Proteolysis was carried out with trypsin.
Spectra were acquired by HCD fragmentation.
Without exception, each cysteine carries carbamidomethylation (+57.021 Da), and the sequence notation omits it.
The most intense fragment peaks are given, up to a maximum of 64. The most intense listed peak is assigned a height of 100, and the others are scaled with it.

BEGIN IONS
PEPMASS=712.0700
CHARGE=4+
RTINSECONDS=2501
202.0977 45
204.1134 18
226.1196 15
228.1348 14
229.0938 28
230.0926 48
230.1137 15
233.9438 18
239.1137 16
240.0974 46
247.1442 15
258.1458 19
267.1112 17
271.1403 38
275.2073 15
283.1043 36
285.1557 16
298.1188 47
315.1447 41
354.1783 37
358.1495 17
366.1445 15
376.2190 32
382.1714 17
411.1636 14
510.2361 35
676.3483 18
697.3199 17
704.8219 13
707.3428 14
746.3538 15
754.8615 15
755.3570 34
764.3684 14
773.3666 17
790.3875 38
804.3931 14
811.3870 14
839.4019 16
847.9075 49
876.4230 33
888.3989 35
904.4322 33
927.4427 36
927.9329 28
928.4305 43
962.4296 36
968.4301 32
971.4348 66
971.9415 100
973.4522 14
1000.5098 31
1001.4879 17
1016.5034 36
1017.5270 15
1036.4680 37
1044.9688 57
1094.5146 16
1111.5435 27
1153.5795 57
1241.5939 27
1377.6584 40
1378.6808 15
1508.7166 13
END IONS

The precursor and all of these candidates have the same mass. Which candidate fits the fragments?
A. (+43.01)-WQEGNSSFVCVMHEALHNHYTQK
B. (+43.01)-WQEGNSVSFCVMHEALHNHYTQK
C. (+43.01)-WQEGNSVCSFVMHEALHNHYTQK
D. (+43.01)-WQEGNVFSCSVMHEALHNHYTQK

Candidate D. b and y ion matches: 13 for A, 13 for B, 13 for C and 17 for D.

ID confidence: 99%
Marked peaks: 376.2190: y3; 676.3483: y5; 226.1196: y5³⁺; 790.3875: y6; 927.4427: y7; 1111.5435: y9; 1377.6584: y11; 1508.7166: y12; 754.8615: y12²⁺; 804.3931: y13²⁺; 847.9075: y14²⁺; 927.9329: y15²⁺; 971.4348: y16²⁺; 1044.9688: y17²⁺; 1094.5146: y18²⁺; 230.0926: b1; 358.1495: b2; 258.1458: y2-NH3; 773.3666: y6-NH3; 746.3538: y12-NH3²⁺; 839.4019: y14-NH3²⁺; 962.4296: y16-H2O²⁺; 1036.4680: y17-NH3²⁺; 202.0977: a1; 271.1403: GNV internal; 928.4305: y15²⁺ iso1; 971.9415: y16²⁺ iso1